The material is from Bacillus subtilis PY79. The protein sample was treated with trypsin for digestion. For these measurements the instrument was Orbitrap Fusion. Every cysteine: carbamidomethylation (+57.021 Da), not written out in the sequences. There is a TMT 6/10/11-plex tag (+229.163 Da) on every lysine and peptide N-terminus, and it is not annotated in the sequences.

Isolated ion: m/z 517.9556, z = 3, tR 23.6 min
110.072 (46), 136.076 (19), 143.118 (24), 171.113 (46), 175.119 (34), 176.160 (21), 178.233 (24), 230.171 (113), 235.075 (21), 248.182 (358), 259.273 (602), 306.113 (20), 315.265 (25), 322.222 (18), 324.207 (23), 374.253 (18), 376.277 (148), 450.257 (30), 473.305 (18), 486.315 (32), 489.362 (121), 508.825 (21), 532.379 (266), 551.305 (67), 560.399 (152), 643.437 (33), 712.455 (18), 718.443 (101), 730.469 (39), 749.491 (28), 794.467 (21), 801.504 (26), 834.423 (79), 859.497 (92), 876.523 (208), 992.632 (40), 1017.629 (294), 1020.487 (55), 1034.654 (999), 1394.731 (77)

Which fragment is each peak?
175.119: y1+ +R, 532.379: y2+ +K, 324.207: y3++ +N(deam), 718.443: y4+ +A, 450.257: b2+ +GY, 551.305: b3+ +T, 834.423: b6+ +PAD, 1020.487: b8+ +AN(deam), 136.076: immonium Y, 230.171: intact tag

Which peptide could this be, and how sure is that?
1) GYTPADAN(deam)KR: 0.99